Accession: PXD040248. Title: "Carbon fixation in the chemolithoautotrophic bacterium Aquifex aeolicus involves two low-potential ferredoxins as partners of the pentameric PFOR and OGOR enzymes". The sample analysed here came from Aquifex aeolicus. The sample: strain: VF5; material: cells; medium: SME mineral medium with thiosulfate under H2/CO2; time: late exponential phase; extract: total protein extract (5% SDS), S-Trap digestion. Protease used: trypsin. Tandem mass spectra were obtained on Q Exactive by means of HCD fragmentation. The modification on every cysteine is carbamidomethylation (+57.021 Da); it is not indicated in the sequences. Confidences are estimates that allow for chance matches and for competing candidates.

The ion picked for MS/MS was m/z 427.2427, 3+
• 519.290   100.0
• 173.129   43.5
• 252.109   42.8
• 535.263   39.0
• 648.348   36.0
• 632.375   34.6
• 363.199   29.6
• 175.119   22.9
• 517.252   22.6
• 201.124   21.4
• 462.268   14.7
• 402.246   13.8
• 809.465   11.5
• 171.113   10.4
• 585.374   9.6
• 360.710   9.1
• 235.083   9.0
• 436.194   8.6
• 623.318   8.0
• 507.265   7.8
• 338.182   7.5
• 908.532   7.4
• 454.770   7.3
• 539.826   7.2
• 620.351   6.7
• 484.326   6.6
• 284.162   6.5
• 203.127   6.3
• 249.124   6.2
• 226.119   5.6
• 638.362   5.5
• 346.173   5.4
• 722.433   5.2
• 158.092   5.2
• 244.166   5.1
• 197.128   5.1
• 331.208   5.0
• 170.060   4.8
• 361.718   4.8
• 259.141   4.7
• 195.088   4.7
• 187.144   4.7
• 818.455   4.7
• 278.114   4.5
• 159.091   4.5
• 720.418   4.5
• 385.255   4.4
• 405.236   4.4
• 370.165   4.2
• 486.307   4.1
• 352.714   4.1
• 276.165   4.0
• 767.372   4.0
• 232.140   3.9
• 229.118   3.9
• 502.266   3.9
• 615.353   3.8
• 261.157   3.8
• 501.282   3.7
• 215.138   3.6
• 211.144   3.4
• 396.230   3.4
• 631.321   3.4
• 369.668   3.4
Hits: {"NHPSVILGVSTR": 0.99}
Mods: none | Formula: C55H94N18O17 | Monoisotopic mass: 1278.7044 Da | Precursor error: +1.4 ppm | Cleavages seen: 9 of 11 | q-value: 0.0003 | Protein: AAA+ ATPase domain-containing protein (aq_240, O66604) | Position in protein: 229-240 | Taxon: Aquifex aeolicus | Precursor neutral mass: 1278.706 Da | Order not shown by the fragments: N1-H2, P3-S4
Assignments:
y1-NH3	158.092
int LG	171.113
y1	175.119
b2-NH3	235.083
b2	252.109
y2-NH3	259.141
y2	276.165
int PSV	284.162
y3-NH3	346.173
y3	363.199
b4	436.194
y4	462.268
y5-H2O	501.282
y5-NH3	502.266
a5	507.265
b5-H2O	517.252
y5	519.290
b5	535.263
a6	620.351
b6-NH3	631.321
y6	632.375
b6	648.348
b8	818.455